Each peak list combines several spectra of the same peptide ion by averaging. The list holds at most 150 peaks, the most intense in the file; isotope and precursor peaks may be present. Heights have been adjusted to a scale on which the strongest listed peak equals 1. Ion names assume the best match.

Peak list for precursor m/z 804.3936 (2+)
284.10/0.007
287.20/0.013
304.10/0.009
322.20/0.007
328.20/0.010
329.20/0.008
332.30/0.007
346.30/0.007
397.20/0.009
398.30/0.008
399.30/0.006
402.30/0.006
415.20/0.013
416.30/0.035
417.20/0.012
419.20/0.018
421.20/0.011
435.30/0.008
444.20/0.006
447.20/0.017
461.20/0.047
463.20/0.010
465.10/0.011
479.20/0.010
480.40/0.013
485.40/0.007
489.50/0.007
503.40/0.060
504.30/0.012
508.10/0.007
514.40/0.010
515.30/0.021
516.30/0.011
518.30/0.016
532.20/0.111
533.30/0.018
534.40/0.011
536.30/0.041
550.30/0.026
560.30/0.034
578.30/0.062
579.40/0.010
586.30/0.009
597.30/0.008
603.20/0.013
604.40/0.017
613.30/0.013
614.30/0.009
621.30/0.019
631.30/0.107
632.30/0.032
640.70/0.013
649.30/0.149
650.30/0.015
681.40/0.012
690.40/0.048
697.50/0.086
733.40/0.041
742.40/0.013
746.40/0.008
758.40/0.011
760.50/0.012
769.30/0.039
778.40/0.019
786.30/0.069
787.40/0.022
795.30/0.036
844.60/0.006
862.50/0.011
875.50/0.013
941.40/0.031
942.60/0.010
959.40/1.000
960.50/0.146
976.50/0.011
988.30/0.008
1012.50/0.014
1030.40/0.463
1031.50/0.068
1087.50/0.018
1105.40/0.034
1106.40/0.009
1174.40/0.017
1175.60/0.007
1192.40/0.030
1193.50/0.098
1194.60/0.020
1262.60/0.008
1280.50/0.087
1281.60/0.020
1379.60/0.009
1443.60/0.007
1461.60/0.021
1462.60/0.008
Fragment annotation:
416.30  y4
503.40  y5
733.40  y7
959.40  y9
1030.40  y10
1193.50  y11
1280.50  y12
690.40  y13(2+)
578.30  b5
649.30  b6
1105.40  b10
1192.40  b11
1461.60  b14
941.40  y9-H2O
560.30  b5-H2O
631.30  b6-H2O
550.30  a5
795.30  precursor-H2O(2+)
417.20  y4 M+1
504.30  y5 M+1
579.40  b5 M+1
650.30  b6 M+1
942.60  y9-H2O M+1
960.50  y9 M+1
1031.50  y10 M+1
1106.40  b10 M+1
1194.60  y11 M+1
1281.60  y12 M+1
1462.60  b14 M+1
Peptide matches:
1) IDVSYAPETESPTAK 0.99
Modified residues: none; Explained intensity: 71%; Bond coverage: 9 of 14; Protein: Calnexin homolog (cal1, P36581); Protein's organism: Schizosaccharomyces pombe; Residues whose order the peaks leave open: I1-D2, P7-E8, T9-E10, P12-A14

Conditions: Organism: Schizosaccharomyces pombe. Fragmented using CID. MS2 resolution: low (0.5 m/z tolerance).